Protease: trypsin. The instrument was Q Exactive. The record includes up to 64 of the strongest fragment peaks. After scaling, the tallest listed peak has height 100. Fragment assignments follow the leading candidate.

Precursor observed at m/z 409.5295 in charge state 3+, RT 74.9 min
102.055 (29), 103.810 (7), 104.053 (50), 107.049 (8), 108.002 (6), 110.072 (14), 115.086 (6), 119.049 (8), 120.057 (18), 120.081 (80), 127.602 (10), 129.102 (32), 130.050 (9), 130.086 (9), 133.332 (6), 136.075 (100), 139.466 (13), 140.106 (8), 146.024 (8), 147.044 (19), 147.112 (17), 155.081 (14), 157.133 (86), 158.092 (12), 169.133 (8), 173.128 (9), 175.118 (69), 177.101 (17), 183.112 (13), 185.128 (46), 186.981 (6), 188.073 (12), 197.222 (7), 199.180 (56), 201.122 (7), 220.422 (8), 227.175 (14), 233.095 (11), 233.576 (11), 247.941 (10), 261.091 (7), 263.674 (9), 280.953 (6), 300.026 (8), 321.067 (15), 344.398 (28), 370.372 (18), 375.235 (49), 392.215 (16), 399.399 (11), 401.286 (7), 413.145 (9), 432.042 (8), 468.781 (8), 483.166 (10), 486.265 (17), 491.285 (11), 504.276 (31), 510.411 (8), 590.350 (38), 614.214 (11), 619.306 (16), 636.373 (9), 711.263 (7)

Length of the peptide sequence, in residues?
10 residues in total.

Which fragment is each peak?
102.06 = E immonium, 104.05 = M immonium, 136.08 = Y immonium, 157.13 = a2, 158.09 = y1-17, 175.12 = y1, 185.13 = b2, 375.24 = y3, 486.27 = y4-18, 504.28 = y4, 619.31 = y5

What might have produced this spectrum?
  ALMEYDESLR | confident

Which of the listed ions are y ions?
y1, y3, y4 and y5.